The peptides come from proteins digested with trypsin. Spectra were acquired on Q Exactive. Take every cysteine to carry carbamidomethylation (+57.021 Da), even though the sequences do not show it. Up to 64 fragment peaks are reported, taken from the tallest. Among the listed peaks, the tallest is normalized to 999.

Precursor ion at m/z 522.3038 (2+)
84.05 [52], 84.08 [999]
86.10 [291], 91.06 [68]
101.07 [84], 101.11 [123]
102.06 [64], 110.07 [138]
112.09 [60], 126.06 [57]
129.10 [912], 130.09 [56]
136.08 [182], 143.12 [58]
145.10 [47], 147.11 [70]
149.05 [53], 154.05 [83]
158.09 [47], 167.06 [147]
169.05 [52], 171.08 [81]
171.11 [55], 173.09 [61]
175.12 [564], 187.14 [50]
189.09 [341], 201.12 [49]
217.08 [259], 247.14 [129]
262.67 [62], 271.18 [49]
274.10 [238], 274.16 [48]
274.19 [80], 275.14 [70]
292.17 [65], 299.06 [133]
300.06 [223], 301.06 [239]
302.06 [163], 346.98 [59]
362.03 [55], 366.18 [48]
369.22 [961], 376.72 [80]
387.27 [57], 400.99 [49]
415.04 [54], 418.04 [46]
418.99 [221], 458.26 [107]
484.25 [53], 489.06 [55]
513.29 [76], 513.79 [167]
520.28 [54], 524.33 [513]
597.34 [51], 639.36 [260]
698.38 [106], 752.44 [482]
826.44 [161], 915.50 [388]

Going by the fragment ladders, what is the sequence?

Taking the precursor at m/z 522.3038 with its charge of 2+, we get a neutral mass of 1042.593 Da.

We read the y series from the C-terminus, starting from water plus a proton (19.018):
y1 175.12: +156.10 = R
y2 274.19: +99.07 = V
y3 387.27: +113.08 = L/I
y4 524.33: +137.06 = H
y5 639.36: +115.03 = D
y6 752.44: +113.08 = L/I
y7 915.50: +163.06 = Y
MH+ minus the last y ion: 128.10 = K

The b ions, taken from the N-terminus, build up from a proton (1.007):
b2 292.17: +291.16 = a gap consistent with K + Y
b4 520.28: +228.11 = a gap consistent with D + L/I, or E + V, or M + P

The spectrum is assigned to KYLDHLVR, calculated mass 1042.592 Da. The mass differences alone cannot distinguish L from I.

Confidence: firm
Matched peaks:
- 84.08: K-NH3 immonium
- 86.10: L/I immonium
- 101.11: a1
- 110.07: H immonium
- 112.09: R-NH3 immonium
- 136.08: Y immonium
- 158.09: y1-NH3
- 175.12: y1
- 262.67: y4^2
- 274.16: b2-H2O
- 274.19: y2
- 275.14: b2-NH3
- 292.17: b2
- 376.72: y6^2
- 387.27: y3
- 458.26: y7^2
- 513.79: parent-NH3^2
- 520.28: b4
- 524.33: y4
- 639.36: y5
- 752.44: y6
- 915.50: y7